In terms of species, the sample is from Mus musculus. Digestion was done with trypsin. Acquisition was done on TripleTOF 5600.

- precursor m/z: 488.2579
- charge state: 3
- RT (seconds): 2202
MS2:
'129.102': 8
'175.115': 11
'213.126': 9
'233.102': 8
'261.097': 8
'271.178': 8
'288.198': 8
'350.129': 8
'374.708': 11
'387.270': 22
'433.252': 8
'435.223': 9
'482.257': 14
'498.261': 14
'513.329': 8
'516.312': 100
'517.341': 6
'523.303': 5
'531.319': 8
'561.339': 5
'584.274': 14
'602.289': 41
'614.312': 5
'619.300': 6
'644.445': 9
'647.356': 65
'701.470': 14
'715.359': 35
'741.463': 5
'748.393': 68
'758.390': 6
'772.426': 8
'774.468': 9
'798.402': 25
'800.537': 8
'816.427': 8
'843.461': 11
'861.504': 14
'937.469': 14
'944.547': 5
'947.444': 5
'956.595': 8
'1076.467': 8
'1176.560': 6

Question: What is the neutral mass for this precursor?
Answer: Neutral mass: 1461.752 Da; formula: (m/z − 1.00728) × 3.

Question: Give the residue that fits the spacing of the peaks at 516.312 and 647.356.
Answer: Difference 131.044, in line with methionine (M) (residue mass 131.040).

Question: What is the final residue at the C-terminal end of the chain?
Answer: R, that is, arginine.

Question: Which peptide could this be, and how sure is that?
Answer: KAEGDTLTMEVLR
Confidence in the match: 0.99

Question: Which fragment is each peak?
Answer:
516.312 y4
748.393 y6
647.356 y5
602.289 b6
715.359 b7
798.402 b8-H2O
387.270 y3
482.257 p-H2O 3+
584.274 b6-H2O
374.708 y6 2+
843.461 y7-H2O
271.178 y2-NH3
288.198 y2
947.444 b9

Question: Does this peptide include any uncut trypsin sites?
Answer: The count is 1, after K1.